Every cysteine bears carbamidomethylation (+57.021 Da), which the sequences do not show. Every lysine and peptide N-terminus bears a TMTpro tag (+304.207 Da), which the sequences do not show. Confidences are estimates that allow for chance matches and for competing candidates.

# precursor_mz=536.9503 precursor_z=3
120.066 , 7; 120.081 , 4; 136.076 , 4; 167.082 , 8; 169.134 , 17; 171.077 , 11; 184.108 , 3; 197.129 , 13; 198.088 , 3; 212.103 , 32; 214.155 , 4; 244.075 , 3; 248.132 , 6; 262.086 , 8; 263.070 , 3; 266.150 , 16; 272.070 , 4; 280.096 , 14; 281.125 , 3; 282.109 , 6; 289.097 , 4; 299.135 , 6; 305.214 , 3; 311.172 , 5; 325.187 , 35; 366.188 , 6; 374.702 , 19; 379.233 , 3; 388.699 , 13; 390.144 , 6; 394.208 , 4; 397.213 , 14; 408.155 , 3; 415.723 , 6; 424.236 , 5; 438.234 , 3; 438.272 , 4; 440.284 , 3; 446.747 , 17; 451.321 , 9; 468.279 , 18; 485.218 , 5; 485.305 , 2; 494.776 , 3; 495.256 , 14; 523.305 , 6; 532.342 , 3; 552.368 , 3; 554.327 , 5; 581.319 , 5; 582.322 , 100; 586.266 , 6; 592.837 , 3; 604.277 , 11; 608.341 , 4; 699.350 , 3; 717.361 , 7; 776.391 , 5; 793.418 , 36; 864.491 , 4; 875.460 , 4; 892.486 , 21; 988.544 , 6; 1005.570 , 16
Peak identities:
  120.066 y1 +T
  280.096 y2 +C
  408.155 y3 +Q
  604.277 y5 +PV
  717.361 y6 +L
  468.279 b1 +Y
  582.322 b2 +N
  793.418 b4 +PN
  892.486 b5 +V
  1005.570 b6 +L
  262.086 y2-H2O
  390.144 y3-H2O
  586.266 y5-H2O
  699.350 y6-H2O
  776.391 b4-NH3
  875.460 b5-NH3
  988.544 b6-NH3
  440.284 a1
  554.327 a2
  864.491 a5
  169.134 internal PV-CO
  184.108 internal NP-CO
  197.129 internal PV
  212.103 internal NP
  289.097 internal QC
  311.172 internal PNV
  325.187 internal PVQ
  438.272 internal LPVQ
  485.218 internal PVQC
  136.076 immonium Y
  305.214 whole tag
ID: YNPNVLPVQCT (near certain, 99%)
Modifications: only the fixed ones
Precursor mass error: -0.7 ppm
Matched intensity: 65%
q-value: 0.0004

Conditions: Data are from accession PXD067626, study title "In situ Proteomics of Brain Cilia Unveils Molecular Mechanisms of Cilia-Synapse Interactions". The sample material stems from Mus musculus. Conditions of this sample: extract: streptavidin-enriched biotinylated proteins; fraction: fraction 6. Proteins were subjected to digestion with trypsin. The fragments were produced by HCD.